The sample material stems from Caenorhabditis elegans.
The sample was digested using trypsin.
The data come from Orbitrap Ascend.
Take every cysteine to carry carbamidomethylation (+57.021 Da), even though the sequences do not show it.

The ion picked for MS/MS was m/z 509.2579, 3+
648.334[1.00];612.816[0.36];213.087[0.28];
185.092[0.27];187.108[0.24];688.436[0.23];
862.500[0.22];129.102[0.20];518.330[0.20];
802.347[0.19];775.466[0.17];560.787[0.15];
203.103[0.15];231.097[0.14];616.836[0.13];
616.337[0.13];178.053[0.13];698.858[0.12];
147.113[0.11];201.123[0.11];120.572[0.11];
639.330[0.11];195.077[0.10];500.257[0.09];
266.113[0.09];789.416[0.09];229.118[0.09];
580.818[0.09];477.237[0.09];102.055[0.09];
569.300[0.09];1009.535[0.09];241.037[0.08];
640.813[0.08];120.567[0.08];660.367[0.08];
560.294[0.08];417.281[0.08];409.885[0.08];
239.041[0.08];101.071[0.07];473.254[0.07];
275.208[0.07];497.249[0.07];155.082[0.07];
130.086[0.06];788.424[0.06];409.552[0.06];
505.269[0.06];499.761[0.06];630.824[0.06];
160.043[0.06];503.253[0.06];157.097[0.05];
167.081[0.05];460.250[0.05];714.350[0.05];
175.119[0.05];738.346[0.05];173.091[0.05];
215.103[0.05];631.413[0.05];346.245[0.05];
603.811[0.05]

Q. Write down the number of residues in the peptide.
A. 15 residues long.

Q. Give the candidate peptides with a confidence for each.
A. [+42.0106]-STASQM[+15.9949]SSGITAAKK
Est. probability: 0.85

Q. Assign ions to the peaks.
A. [(101.07, "Imm-Q"), (102.06, "a1"), (129.10, "y1-H2O"), (130.09, "y1-NH3"), (147.11, "y1"), (155.08, "int TA-H2O"), (173.09, "int TA"), (203.10, "a2"), (213.09, "b2-H2O"), (231.10, "b2"), (275.21, "y2"), (346.25, "y3"), (417.28, "y4"), (503.25, "parent-H2O(3+)"), (505.27, "y10(2+)"), (518.33, "y5"), (560.29, "y11-H2O(2+)"), (560.79, "y11-NH3(2+)"), (569.30, "y11(2+)"), (580.82, "y12-CH4SO(2+)"), (603.81, "y12-H2O(2+)"), (612.82, "y12(2+)"), (616.34, "y13-CH4SO(2+)"), (616.84, "y13-CH4SO(2+) iso1"), (631.41, "y6"), (639.33, "y13-H2O(2+)"), (648.33, "y13(2+)"), (688.44, "y7"), (698.86, "y14(2+)"), (775.47, "y8"), (862.50, "y9"), (1009.54, "y10")]

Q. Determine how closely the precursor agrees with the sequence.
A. Theoretical m/z = 509.2557, thus error = +4.3 ppm.

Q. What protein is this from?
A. Mitotic chromosome and X-chromosome-associated protein mix-1 (mix-1, Q09591), residues 406 to 420.

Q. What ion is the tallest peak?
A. m/z 648.334 represents y13(2+), namely the last 13 residues (ASQMSSGITAAKK), charge 2+.

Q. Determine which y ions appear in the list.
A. y1, y2, y3, y4, y5, y6, y7, y8, y9, y10, y11, y12, y13 and y14.